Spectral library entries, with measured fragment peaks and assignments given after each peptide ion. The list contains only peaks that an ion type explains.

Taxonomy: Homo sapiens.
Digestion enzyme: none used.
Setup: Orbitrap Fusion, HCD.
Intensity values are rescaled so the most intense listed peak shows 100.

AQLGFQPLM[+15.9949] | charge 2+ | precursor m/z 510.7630
86.096 100 L/I immonium
376.190 55 y3
166.053 37 y1
645.336 22 b6
200.103 22 b2
504.249 22 y4
120.081 21 F immonium
517.277 19 b5
279.137 10 y2
101.071 10 Q immonium
84.044 9 Q-NH3 immonium
Posterior probability: 99%

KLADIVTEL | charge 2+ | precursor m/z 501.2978
86.096 100 L/I immonium
870.494 96 b8
132.102 90 y1
640.404 68 b6
243.134 52 y2-H2O
84.081 51 K-NH3 immonium
741.451 50 b7
541.335 45 b5
102.055 38 E immonium
426.746 32 b8-H2O²⁺
231.098 30 int TE
362.193 29 y3
723.440 24 b7-H2O
84.044 20 E-H2O immonium
428.251 18 b4
261.145 18 y2
203.103 18 int TE-CO
300.156 17 int LAD
492.293 13 prec-H2O²⁺
435.751 12 b8²⁺
513.341 11 a5
461.261 10 y4
362.224 9 b7-H2O²⁺
313.224 9 b3
612.409 8 a6
213.087 8 int TE-H2O
852.483 8 b8-H2O
410.241 7 b4-H2O
399.225 7 int ADIV
201.124 7 int VT
185.129 6 int LA
371.230 6 b7²⁺
344.182 6 y3-H2O
183.113 5 int VT-H2O
Posterior probability: 99%

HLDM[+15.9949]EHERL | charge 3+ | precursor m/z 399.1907
110.071 100 H immonium
377.856 32 prec-CH4SO³⁺
417.246 20 y3
554.305 19 y4
251.150 16 b2
223.155 16 a2
366.178 12 b3
86.096 10 L/I immonium
348.167 9 b3-H2O
288.203 9 y2
277.656 8 y4²⁺
102.055 6 E immonium
449.214 5 b4-CH4SO
249.098 5 int EH-H2O
529.751 5 y8²⁺
766.384 5 y6-CH4SO
683.348 5 y5
497.751 5 y8-CH4SO²⁺
267.109 4 int EH
578.256 4 b5-CH4SO
881.411 4 y7-CH4SO
229.118 4 int LD
Posterior probability: 99%

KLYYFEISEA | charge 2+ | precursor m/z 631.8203
957.509 100 b7
844.425 69 b6
201.087 59 y2-H2O
1044.541 59 b8
217.082 54 int SE
578.291 51 b9-H2O²⁺
306.130 44 y3
102.055 39 E immonium
715.383 37 b5
568.314 30 b4
587.296 27 b9²⁺
120.081 26 F immonium
136.076 25 Y immonium
189.087 25 int SE-CO
1026.531 23 b8-H2O
219.098 19 y2
405.251 17 b3
277.119 16 int FE
199.072 14 int SE-H2O
1173.583 14 b9
622.814 13 prec-H2O²⁺
548.259 13 y5
90.055 13 y1
513.770 12 b8-H2O²⁺
Posterior probability: 99%

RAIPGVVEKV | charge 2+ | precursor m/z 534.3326
86.097 100 L/I immonium
84.081 91 K-NH3 immonium
822.487 90 b8
665.449 55 a7
594.376 54 b6
693.444 49 b7
566.381 42 a6
794.492 39 a8
495.306 36 b5
246.183 30 y2
84.045 20 E-H2O immonium
341.231 17 b3
102.055 17 E immonium
313.237 14 a3
118.086 11 y1
357.215 9 y3-H2O
Posterior probability: 99%